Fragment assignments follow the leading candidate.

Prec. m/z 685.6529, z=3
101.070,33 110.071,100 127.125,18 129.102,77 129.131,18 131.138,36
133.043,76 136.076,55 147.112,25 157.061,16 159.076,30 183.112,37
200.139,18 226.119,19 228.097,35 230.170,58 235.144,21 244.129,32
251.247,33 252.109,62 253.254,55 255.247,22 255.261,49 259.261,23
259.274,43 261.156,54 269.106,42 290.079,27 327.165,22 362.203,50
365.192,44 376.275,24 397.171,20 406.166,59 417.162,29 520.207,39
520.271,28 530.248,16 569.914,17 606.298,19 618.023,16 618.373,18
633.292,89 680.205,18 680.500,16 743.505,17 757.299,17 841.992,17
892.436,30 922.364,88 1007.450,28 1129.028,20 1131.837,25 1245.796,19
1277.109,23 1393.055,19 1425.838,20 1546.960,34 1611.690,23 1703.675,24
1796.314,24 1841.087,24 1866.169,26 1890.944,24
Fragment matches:
* 147.112 = y1 +K
* 261.156 = y2 +N
* 362.203 = y3 +T
* 520.271 = y5 +SA
* 892.436 = y9
* 269.106 = b2 +MH
* 406.166 = b3 +H
* 520.207 = b4 +N
* 633.292 = b5 +L
* 922.364 = b7 +C(cam)E
* 129.102 = y1-H2O
* 244.129 = y2-NH3
* 365.192 = internal HNL
* 101.070 = imm Q
* 110.071 = imm H
* 133.043 = imm C(cam)
Proposed peptide: MHHNLC(cam)ELQVDASSATNK (confidence 99%)
Modifications: carbamidomethylation on C6
Molecular formula: C83H135N27O30S2
Precursor mass error: +2.9 ppm
Source protein: NTR domain-containing protein (MGAL_10B092205A, A0A8B6BPL4)
Protein positions: 123-140
Precursor neutral mass: 2053.937 Da
Stretches of unproven order: M1-H2, C6-E7, L8-Q9, V10-S13, S14-A15

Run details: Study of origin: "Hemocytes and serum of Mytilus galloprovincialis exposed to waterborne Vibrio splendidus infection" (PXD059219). Sample organism: Mytilus galloprovincialis. The protease here was trypsin. Note that the instrument was LTQ Orbitrap Elite.